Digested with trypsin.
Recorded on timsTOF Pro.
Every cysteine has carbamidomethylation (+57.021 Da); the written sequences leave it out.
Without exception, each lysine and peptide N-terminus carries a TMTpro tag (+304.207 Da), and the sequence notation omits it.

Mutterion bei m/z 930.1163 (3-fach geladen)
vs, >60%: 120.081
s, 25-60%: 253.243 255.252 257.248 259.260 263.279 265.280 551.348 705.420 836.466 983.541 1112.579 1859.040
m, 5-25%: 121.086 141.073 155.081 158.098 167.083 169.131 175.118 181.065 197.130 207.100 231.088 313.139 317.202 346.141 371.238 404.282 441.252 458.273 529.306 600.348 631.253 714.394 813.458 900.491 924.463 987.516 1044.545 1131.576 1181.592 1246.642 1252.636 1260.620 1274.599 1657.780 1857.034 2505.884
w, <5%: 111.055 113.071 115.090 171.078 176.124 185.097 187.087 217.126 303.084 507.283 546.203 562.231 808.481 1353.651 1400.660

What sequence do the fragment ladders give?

With a charge of 3+, the precursor at m/z 930.1163 amounts to 2787.327 Da as a neutral molecule.

y series | from C-terminus | start H2O + H+ (19.018):
y1 175.118: +156.100 = R
y3 371.238: +196.120 = possibly P + V (order not shown)
y4 458.273: +87.035 = S
y5 529.306: +71.033 = A
y6 600.348: +71.042 = A
y7 714.394: +114.046 = N
y8 813.458: +99.064 = V
y9 900.491: +87.033 = S
y10 987.516: +87.025 = S
y11 1044.545: +57.029 = G
y12 1131.576: +87.031 = S
y13 1260.620: +129.044 = E
Step from the final y ion to the whole peptide (MH+): 1527.71 = a gap, not read here

The b series is read from the N-terminus and starts from a proton (1.007):
b1 404.282: +403.275 = V with the terminal +304.21
b2 551.348: +147.066 = F
b4 705.420: +154.072 = possibly G + P (order not shown)
b5 836.466: +131.046 = M
b6 983.541: +147.075 = F
b7 1112.579: +129.038 = E
b 1400.660: +288.081 = possibly C(+57.02) + Q (order not shown)
b 1657.780: +257.120 = possibly A + W, or E + Q (order not shown)

Given the precursor mass, the b ion at 1400.660 and the y ion at 1260.620 break bonds that are 128.06 apart: Q

These singly charged ions give only part of the sequence: VF[gap 154.072]MFE[gap 288.081]QESGSSVNAAS[gap 196.120]R.

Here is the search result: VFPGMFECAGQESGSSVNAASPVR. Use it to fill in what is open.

- PG: calculated 154.074, observed 154.072
- C[+57.0215]AG: calculated 288.089, observed 288.081
- PV: calculated 196.121, observed 196.120
Peptide mass: 2787.328 Da (calculated).

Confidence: confident, 99%
Identified fragments:
120.081: F immonium
121.086: F immonium 13C
155.081: int PG
175.118: y1
197.130: int PV
371.238: y3
404.282: b1
441.252: y4-NH3
458.273: y4
529.306: y5
551.348: b2
562.231: int PGMFE
600.348: y6
705.420: b4
714.394: y7
813.458: y8
836.466: b5
900.491: y9
983.541: b6
987.516: y10
1044.545: y11
1112.579: b7
1131.576: y12
1260.620: y13
1400.660: b10
1657.780: b12